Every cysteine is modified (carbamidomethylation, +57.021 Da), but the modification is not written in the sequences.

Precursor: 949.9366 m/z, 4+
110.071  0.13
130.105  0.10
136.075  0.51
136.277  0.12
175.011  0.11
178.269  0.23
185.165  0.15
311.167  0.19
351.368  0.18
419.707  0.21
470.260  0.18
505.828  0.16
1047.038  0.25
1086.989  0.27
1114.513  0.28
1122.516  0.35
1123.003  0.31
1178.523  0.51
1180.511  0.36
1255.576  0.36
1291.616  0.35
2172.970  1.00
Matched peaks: 110.071 = Imm-H | 136.075 = Imm-Y | 1086.989 = y21^2 | 1122.516 = y22^2 | 1178.523 = b10 | 1255.576 = y12 | 2172.970 = y21
Shortlist:
1. EGYNVVDHYTYVLASDGDLMEGISHEAASFAGHNK	0.60
Precursor neutral mass: 3795.717 Da

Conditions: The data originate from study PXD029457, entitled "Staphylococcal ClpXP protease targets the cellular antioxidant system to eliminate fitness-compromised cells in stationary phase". The sample under study is from Staphylococcus aureus. Proteins were cut into peptides with trypsin. Data acquired on Orbitrap Fusion Lumos.